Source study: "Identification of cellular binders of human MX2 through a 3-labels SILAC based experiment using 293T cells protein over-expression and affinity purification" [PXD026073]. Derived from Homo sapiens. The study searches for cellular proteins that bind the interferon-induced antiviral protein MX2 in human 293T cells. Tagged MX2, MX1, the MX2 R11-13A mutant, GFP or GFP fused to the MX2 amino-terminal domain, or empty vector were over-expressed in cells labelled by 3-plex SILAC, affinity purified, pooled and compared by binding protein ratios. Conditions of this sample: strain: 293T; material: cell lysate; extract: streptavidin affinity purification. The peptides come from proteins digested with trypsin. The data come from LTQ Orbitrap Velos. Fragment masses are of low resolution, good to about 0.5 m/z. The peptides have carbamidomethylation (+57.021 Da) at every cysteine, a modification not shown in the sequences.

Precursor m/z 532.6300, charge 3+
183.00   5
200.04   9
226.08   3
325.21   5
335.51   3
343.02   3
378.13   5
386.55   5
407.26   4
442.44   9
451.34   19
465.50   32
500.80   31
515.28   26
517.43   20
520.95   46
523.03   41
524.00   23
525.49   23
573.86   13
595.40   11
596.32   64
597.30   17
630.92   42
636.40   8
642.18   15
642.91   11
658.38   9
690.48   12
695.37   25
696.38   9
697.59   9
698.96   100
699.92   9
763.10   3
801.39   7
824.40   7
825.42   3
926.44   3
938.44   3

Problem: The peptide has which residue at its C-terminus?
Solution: Lysine, i.e. K.

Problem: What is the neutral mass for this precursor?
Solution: 1594.868 Da, obtained as 3 × (m/z − 1.00728).

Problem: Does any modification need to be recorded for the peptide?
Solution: Yes. Modification list: a heavy SILAC label on K3, a heavy SILAC label on K6 and a heavy SILAC label on K15.

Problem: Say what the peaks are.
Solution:
  226.08 y2
  325.21 y3
  525.49 y5
  596.32 y6
  695.37 y7
  824.40 y8
  938.44 y9
  595.40 y11^2+
  630.92 y12^2+
  698.96 y13^2+
  763.10 y14^2+
  200.04 b2
  407.26 b4
  658.38 b6
  386.55 b7^2+
  451.34 b8^2+
  500.80 b9^2+
  636.40 b12^2+
  183.00 b2-17
  442.44 b8-18^2+
  597.30 y6 13C
  696.38 y7 13C
  825.42 y8 13C

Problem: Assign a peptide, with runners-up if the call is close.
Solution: AQK(+8)ADK(+8)NEVAAEVAK(+8)
Match confidence: 99%

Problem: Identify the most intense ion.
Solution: m/z 698.96 is due to y13^2+, that is, the last 13 residues (KADKNEVAAEVAK), charge 2+.

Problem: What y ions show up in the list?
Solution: y2, y3, y5, y6, y7, y8, y9, y11, y12, y13 and y14.

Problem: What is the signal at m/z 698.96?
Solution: The m/z 698.96 peak is y13^2+, meaning the last 13 residues (KADKNEVAAEVAK), charge 2+.